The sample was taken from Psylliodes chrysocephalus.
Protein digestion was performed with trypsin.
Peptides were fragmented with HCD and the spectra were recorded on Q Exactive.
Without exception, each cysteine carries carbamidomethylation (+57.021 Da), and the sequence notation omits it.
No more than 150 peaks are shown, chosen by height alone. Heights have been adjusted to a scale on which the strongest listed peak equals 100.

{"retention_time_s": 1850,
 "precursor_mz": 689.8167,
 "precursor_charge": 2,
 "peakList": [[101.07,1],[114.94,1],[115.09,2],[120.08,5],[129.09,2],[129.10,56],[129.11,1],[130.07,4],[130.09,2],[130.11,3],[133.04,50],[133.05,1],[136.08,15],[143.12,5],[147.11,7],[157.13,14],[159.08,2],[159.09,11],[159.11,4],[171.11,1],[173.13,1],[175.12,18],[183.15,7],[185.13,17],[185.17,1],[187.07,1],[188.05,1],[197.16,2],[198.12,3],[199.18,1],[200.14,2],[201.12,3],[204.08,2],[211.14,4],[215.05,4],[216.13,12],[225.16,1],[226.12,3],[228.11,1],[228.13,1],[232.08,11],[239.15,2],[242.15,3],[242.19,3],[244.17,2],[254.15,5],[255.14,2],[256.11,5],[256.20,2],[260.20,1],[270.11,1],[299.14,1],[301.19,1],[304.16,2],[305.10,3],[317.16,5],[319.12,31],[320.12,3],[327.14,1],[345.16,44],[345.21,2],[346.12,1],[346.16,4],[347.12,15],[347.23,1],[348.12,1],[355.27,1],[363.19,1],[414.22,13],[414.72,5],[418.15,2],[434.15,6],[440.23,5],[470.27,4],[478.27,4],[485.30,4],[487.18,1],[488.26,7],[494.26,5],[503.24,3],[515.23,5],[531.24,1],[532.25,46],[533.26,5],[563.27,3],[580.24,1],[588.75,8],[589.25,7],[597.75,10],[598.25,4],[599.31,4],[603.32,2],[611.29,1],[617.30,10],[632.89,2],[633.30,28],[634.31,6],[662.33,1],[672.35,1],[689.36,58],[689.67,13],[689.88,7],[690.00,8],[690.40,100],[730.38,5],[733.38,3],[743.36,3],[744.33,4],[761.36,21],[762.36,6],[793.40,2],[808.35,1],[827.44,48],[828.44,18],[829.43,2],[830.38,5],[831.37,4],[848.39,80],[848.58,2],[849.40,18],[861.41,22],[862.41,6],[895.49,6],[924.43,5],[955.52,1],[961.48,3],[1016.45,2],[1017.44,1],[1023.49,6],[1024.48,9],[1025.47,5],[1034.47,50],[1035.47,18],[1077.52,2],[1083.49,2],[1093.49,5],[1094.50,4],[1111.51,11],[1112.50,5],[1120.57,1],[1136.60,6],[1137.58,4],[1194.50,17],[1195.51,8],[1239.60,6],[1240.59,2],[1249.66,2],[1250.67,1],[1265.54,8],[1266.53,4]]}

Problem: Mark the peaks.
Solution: 848.39 y7+, 133.04 immonium C(cam), 1034.47 y8+, 532.25 y4+, 345.16 b3+, 319.12 CW-CO internal, 633.30 y5+, 761.36 y6+, 175.12 y1+, 1035.47 y8+ isotope, 849.40 y7+ isotope, 185.13 b2+, 1194.50 y9+, 347.12 CW internal, 157.13 a2+, 159.09 immonium W, 232.08 AC internal, 597.75 y9++, 588.75 y9-H2O++, 1265.54 y10+, 1195.51 y9+ isotope, 589.25 y9-H2O++ isotope, 634.31 y5+ isotope, 762.36 y6+ isotope, 434.15 CWS internal, 533.26 y4+ isotope, 515.23 y4-NH3+, 830.38 y7-H2O+, 317.16 a3+, 346.16 b3+ isotope, 744.33 y6-NH3+, 831.37 y7-NH3+, 598.25 y9++ isotope, 1266.53 y10+ isotope, 503.24 a4+, 320.12 CW-CO internal isotope, 418.15 ACW internal, 304.16 y2+, 1016.45 y8-H2O+, 204.08 AC-CO internal, 129.11 immonium R, 348.12 CW internal isotope, 101.07 immonium Q, 1017.44 y8-NH3+, 531.24 b4+

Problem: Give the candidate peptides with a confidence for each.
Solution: IACWSQTPMER (99%)

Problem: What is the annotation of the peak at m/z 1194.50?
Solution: Ion y9+ is the peak at m/z 1194.50: the last 9 residues (CWSQTPMER), charge 1+.

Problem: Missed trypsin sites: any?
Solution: None present.

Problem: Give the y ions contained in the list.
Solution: y1, y2, y4, y5, y6, y7, y8, y9 and y10.

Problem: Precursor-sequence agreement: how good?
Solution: The computed m/z is 689.8157; the error is therefore +1.4 ppm.